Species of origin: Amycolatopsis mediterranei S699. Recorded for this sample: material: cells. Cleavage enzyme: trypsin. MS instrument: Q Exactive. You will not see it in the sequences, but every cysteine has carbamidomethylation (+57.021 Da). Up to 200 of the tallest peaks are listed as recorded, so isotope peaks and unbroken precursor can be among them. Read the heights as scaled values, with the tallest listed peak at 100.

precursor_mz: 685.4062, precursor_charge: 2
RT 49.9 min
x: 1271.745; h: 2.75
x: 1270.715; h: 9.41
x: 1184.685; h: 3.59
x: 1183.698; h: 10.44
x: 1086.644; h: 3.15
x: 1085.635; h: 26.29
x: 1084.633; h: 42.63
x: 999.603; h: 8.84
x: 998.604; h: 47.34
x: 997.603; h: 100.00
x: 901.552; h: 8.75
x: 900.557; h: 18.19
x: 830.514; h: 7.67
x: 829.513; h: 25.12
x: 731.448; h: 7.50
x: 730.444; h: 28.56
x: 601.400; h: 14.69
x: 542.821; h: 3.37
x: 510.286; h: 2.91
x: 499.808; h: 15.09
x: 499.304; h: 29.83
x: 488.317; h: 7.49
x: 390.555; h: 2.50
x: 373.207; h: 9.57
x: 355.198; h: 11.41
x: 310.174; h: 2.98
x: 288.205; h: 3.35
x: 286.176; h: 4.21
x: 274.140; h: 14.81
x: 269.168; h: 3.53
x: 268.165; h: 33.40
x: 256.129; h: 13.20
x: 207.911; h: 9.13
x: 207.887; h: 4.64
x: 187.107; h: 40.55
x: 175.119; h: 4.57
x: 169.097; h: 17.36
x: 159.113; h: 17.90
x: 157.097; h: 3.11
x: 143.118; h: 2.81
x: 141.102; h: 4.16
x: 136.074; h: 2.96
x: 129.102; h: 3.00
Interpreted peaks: [(175.119, "y1"), (288.205, "y2"), (488.317, "y4"), (601.400, "y5"), (730.444, "y6"), (829.513, "y7"), (900.557, "y8"), (997.603, "y9"), (499.304, "y9^2"), (1084.633, "y10"), (542.821, "y10^2"), (1183.698, "y11"), (187.107, "b2"), (286.176, "b3"), (373.207, "b4"), (169.097, "b2-H2O"), (268.165, "b3-H2O"), (355.198, "b4-H2O"), (159.113, "a2"), (256.129, "int. SPA"), (274.140, "int. SVS"), (269.168, "b3-H2O iso1"), (499.808, "y9^2 iso1"), (731.448, "y6 iso1"), (830.514, "y7 iso1"), (998.604, "y9 iso1"), (999.603, "y9 iso2"), (1085.635, "y10 iso1"), (1086.644, "y10 iso2")]
Possible identities:
  VSVSPAVELSLLR | secure
Modifications: none
Molecular formula: C61H108N16O19
Matched intensity: 90%
Bonds covered: 10 of 12
From protein: AAA ATPase forming ring-shaped complexes (arc, A0A9R0NZF4)
Residues: 90-102
Observed mass: 1368.798 Da